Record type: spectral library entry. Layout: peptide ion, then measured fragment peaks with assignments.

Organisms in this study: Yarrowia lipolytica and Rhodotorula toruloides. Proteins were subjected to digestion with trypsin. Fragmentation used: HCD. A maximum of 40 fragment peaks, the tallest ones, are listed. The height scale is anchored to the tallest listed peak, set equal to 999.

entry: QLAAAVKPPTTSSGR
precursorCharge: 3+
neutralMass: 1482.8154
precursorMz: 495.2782
Mz: [129.101, 136.074, 157.133, 178.315, 183.112, 196.143, 197.127, 201.122, 214.154, 242.149, 296.159, 313.187, 339.163, 367.198, 371.683, 396.169, 401.705, 424.199, 432.234, 437.248, 465.753, 467.244, 470.272, 485.769, 489.274, 520.286, 536.314, 550.805, 561.279, 586.323, 608.299, 613.326, 621.843, 632.311, 705.351, 706.364, 757.322, 760.371, 802.403, 805.448]
RelativeIntensity: [383, 94, 88, 128, 89, 94, 150, 167, 270, 99, 175, 103, 97, 103, 86, 104, 999, 115, 123, 158, 246, 163, 134, 92, 768, 117, 102, 249, 92, 301, 80, 114, 528, 142, 276, 87, 101, 161, 914, 80]
assignment: [null, null, null, null, null, null, null, null, "a2", "b2", "b3-NH3", "b3", null, "b4-NH3", null, null, "y8^2", null, null, "b5-H2O", "y9^2", null, null, null, "precursor-H2O^3", null, "b6-H2O", "y11^2", null, "y12^2", "y6", "y13-NH3^2", "y13^2", null, "y7", null, null, null, "y8", null]
Confidence: 99%

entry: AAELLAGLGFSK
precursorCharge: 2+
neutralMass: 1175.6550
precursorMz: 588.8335
Mz: [115.086, 120.080, 129.102, 136.075, 143.081, 147.112, 201.086, 203.084, 215.138, 227.102, 234.144, 243.133, 244.129, 272.123, 314.171, 316.167, 338.207, 340.187, 357.212, 381.213, 385.207, 396.735, 409.243, 427.253, 438.234, 453.270, 456.245, 470.296, 498.291, 551.318, 569.328, 608.339, 679.376, 787.448, 788.450, 789.451, 792.459, 905.542, 1016.576, 1034.583]
RelativeIntensity: [173, 35, 31, 32, 319, 34, 43, 30, 65, 49, 121, 84, 32, 474, 82, 30, 59, 47, 83, 72, 313, 29, 45, 52, 203, 59, 59, 80, 110, 72, 61, 630, 999, 32, 47, 66, 778, 361, 34, 202]
assignment: ["a2", "imm(F)", "y1-H2O", null, "b2", "y1", "internal AE", null, "internal EL-CO", null, "y2", "internal EL", "a3", "b3", "internal AEL", null, null, "y7^2", "a4", "y3", "b4", "y8^2", null, "internal AELL", "y4", null, null, "a5", "b5", "y5", "b6", "y6", "y7", null, null, null, "y8", "y9", "y10-H2O", "y10"]
Confidence: 99%